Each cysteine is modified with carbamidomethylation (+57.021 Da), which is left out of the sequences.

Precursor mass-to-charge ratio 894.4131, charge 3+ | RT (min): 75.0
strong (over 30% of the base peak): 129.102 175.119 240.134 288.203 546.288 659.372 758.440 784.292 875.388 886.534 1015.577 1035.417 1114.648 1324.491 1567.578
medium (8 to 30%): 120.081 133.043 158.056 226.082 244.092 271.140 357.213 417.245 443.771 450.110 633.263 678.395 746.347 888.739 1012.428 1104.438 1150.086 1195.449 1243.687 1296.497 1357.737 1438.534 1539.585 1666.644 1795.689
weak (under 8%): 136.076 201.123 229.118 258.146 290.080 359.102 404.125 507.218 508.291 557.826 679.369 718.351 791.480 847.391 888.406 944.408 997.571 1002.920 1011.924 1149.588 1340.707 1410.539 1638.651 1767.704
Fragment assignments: 133.04 [imm C(cam)]; 136.08 [imm Y]; 175.12 [y1]; 201.12 [internal EV-CO]; 226.08 [internal EN-H2O]; 229.12 [internal EV]; 240.13 [internal EK-H2O]; 244.09 [internal EN]; 258.15 [internal EK]; 288.20 [y2]; 290.08 [internal EC]; 357.21 [internal VEK]; 404.13 [internal CEN]; 417.25 [y3]; 443.77 [y7++]; 450.11 [internal ECC]; 508.29 [y8++]; 546.29 [y4]; 557.83 [y9++]; 633.26 [b5]; 659.37 [y5]; 679.37 [y11++]; 718.35 [a6]; 746.35 [b6]; 758.44 [y6]; 784.29 [b12++]; 847.39 [a7]; 875.39 [b7]; 886.53 [y7]; 888.41 [precursor-H2O+++]; 888.74 [precursor-NH3+++]; 997.57 [y8-H2O]; 1002.92 [b16-H2O++]; 1011.92 [b16++]; 1012.43 [b16++ 13C]; 1015.58 [y8]; 1035.42 [b8]; 1114.65 [y9]; 1195.45 [b9]; 1243.69 [y10]; 1296.50 [a10]; 1324.49 [b10]; 1340.71 [y11-NH3]; 1357.74 [y11]; 1410.54 [a11]; 1438.53 [b11]; 1539.59 [a12]; 1567.58 [b12]; 1638.65 [a13]; 1666.64 [b13]; 1767.70 [a14]; 1795.69 [b14]
Best match: (pyro)-QYSDRLECCENEVEKVIEEIR
Confidence: 0.99
Modified residues: cyclisation to pyroglutamate on the N-terminus
Share of listed intensity explained: 90%
Bonds covered: 16 of 20
Source protein: NEDD8 ultimate buster 1 (NUB1, Q9Y5A7)
Position in protein: 44-64
Protein's organism: Homo sapiens
Neutral mass: 2680.217 Da
Order not fixed by the main ion series: Q1-R5

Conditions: Sampled organism(s): Homo sapiens. Recorded for this sample: clinical group: histologically normal; time: adult; material: natural killer cells; extract: basic reversed-phase peptide fractionation; method: basic reversed-phase fractionation, LTQ Orbitrap Elite; fraction: 21. enzyme=trypsin. The fragments were produced by HCD.